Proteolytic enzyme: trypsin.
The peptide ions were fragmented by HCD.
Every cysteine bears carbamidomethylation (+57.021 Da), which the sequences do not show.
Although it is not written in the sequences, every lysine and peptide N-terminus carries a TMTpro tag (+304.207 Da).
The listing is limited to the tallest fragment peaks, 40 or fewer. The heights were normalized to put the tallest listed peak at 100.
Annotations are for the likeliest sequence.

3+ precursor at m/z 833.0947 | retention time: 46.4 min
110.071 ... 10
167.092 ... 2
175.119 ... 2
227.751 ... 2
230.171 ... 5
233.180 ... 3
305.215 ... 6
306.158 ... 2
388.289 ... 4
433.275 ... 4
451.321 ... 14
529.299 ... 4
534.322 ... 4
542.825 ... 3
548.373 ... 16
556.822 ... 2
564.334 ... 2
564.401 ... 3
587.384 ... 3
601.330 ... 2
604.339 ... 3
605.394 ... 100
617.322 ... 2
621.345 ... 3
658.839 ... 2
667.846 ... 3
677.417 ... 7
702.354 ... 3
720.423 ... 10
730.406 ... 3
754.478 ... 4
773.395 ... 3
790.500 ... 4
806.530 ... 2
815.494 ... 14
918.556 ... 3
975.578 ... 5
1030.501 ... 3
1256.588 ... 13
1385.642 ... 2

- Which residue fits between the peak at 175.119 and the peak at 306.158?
  Delta = 131.039; match: methionine (M) (residue mass 131.040).

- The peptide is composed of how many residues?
  The peptide has 21 residues.

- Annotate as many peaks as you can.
  - y1, 175.119
- y2, 306.158
- y6, 702.354
- y7, 773.395
- y10, 1030.501
- y12, 1256.588
- y13, 1385.642
- b3, 564.334
- b4, 677.417
- b5, 790.500
- b6, 918.556
- b7, 975.578
- b8²⁺, 556.822
- b9²⁺, 621.345
- Imm-H, 110.071
- intact tag, 305.215

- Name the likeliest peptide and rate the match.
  {"TGTLIQGHEPEAGEAPLGEMR": "confident"}

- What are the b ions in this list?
  b3, b4, b5, b6, b7, b8 and b9.

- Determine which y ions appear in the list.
  y1, y2, y6, y7, y10, y12 and y13.

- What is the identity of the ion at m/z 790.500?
  The peak at m/z 790.500 is b5: the first 5 residues (TGTLI), charge 1+.

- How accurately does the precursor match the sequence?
  Calculated m/z: 833.0941; error: +0.8 ppm.